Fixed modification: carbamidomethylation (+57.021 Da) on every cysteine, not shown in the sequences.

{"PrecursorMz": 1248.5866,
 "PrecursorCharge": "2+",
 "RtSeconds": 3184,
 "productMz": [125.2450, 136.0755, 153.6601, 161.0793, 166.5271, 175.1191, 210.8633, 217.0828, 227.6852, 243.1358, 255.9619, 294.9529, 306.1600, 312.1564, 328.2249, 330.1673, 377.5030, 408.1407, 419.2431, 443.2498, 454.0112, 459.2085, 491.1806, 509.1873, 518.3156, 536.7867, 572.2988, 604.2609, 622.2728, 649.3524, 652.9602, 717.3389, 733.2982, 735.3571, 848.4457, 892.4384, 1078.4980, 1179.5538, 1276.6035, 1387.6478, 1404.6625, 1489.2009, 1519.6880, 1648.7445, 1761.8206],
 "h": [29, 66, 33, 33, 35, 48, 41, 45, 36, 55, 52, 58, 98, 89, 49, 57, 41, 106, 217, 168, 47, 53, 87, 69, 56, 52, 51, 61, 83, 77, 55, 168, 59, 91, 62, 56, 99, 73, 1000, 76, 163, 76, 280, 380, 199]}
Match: YEDTLLLEDQPTGENEMVIMR
Est. probability: 99%
Chemical formula: C106H170N26O39S2
Matched intensity: 82%
Measured neutral mass: 2495.159 Da
Fragment ions:
- 136.0755: imm Y
- 175.1191: y1
- 217.0828: int. DT
- 243.1358: int. LE
- 306.1600: y2
- 312.1564: int. DTL-H2O
- 328.2249: int. TLL
- 330.1673: int. DTL
- 408.1407: b3
- 419.2431: y3
- 443.2498: int. DTLL
- 459.2085: int. EDTL
- 491.1806: b4-H2O
- 509.1873: b4
- 518.3156: y4
- 604.2609: b5-H2O
- 622.2728: b5
- 649.3524: y5
- 735.3571: b6
- 848.4457: b7
- 892.4384: y7
- 1078.4980: y9
- 1179.5538: y10
- 1276.6035: y11
- 1387.6478: y12-NH3
- 1404.6625: y12
- 1519.6880: y13
- 1648.7445: y14
- 1761.8206: y15

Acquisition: Derived from Homo sapiens. The enzyme used for digestion was trypsin. Ion dissociation was performed by HCD.